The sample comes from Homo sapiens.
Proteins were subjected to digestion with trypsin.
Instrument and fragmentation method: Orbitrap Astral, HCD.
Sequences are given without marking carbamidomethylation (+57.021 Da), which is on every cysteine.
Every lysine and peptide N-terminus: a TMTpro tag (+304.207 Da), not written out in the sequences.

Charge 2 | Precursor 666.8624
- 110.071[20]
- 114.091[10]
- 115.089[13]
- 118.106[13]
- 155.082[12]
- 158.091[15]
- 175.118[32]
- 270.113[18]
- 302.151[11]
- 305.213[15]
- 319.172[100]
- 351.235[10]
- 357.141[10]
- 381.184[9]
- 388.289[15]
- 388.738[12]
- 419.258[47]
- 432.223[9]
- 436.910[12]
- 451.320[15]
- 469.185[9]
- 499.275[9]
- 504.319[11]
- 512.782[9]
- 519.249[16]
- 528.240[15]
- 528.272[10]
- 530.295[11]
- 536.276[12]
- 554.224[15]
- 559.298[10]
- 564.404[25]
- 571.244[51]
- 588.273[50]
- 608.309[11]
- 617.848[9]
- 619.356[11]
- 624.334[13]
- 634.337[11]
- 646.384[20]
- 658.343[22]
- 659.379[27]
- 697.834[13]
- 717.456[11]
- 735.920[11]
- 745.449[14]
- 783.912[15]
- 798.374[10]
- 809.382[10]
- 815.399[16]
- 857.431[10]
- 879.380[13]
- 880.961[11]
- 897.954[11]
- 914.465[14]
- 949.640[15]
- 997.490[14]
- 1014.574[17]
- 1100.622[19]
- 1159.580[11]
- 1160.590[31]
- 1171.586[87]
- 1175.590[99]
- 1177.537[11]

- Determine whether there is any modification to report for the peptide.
  The answer is no.

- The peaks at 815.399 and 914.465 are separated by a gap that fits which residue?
  The observed gap, 99.066, agrees with the residue mass of valine (V), 99.068.

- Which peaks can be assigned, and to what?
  {"175.118": "y1", "319.172": "y3", "588.273": "y6", "815.399": "y9", "914.465": "y10", "419.258": "b1", "646.384": "b4", "745.449": "b5", "158.091": "y1-17", "571.244": "y6-17", "798.374": "y9-17", "717.456": "a5", "658.343": "p-17(2+)", "357.141": "int PGDS", "305.213": "intact tag"}

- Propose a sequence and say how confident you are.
  NVAGVPGDSGR
P(correct): 99%
Other contenders: none

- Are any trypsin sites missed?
  No missed cleavages.

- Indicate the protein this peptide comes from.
  Hexokinase-3 (HK3, P52790), residues 698 to 708.

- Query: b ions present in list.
  b1, b4 and b5.

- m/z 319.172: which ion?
  At m/z 319.172 the ion is y3, which denotes the last 3 residues (SGR), charge 1+.